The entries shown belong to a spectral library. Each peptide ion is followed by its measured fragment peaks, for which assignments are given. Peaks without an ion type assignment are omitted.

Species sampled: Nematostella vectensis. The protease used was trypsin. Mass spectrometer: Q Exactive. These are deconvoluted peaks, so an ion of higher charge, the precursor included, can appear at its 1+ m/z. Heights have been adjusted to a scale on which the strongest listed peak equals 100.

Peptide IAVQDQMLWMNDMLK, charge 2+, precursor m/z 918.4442
<pre>
937.425(100) [y7]
1050.512(68) [y8]
185.129(67) [b2]
751.344(65) [y6]
1424.640(59) [y11]
1181.550(44) [y9]
159.092(43) [W immonium]
620.308(41) [y5]
228.134(39) [internal VQ]
157.134(23) [a2]
244.092(19) [internal QD]
1309.618(19) [y10]
1292.592(17) [y10-NH3]
129.102(16) [y1-H2O]
343.162(14) [internal VQD]
171.113(14) [internal AV]
147.113(13) [y1]
284.198(13) [b3]
372.150(12) [internal QDQ]
1552.699(12) [y12]
506.265(12) [y4]
260.198(11) [y2]
391.238(11) [y3]
361.117(11) [internal MND]
1535.660(10) [y12-NH3]
299.172(10) [internal AVQ]
143.118(10) [internal AV-CO]
</pre>
Confidence: near certain

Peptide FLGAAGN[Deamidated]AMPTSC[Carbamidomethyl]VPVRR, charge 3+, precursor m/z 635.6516
<pre>
1273.649(100) [y11]
1644.792(98) [y16]
1445.696(44) [y13]
1516.735(32) [y14]
233.165(30) [a2]
1071.573(17) [y9]
1388.676(13) [y12]
318.181(12) [b3]
1587.774(11) [y15]
1054.547(10) [y9-NH3]
1202.612(10) [y10]
261.160(10) [b2]
175.119(6) [y1]
1370.658(5) [y12-H2O]
1757.875(4) [y17]
242.150(3) [internal LGA]
197.129(2) [internal VP]
200.103(2) [internal GAA]
510.317(2) [y4-NH3]
171.113(2) [internal LG]
169.134(2) [internal VP-CO]
813.898(2) [y16-H2O(2+)]
</pre>
Confidence: very likely

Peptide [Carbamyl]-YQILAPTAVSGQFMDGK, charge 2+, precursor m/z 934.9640
<pre>
335.135(100) [b2]
1237.588(98) [y12]
448.219(96) [b3]
1308.624(39) [y13]
561.303(32) [b4]
869.382(18) [y8]
1421.705(14) [y14]
207.076(11) [b1]
136.076(11) [Y immonium]
968.453(10) [y9]
179.082(7) [a1]
1219.580(7) [y12-H2O]
129.103(7) [y1-H2O]
420.224(6) [a3]
782.354(6) [y7]
632.338(6) [b5]
450.204(5) [y4]
597.269(5) [y5]
242.151(4) [internal QI]
319.160(4) [y3]
214.154(3) [internal QI-CO]
355.234(3) [internal QIL]
1039.487(3) [y10]
147.113(2) [y1]
307.140(2) [a2]
252.134(2) [internal APT-H2O]
204.134(2) [y2]
270.146(2) [internal APT]
369.214(2) [internal PTAV]
318.109(2) [b2-NH3]
199.107(1) [internal PT]
199.180(1) [internal IL-CO]
227.176(1) [internal IL]
171.113(1) [internal AV]
</pre>
Confidence: very likely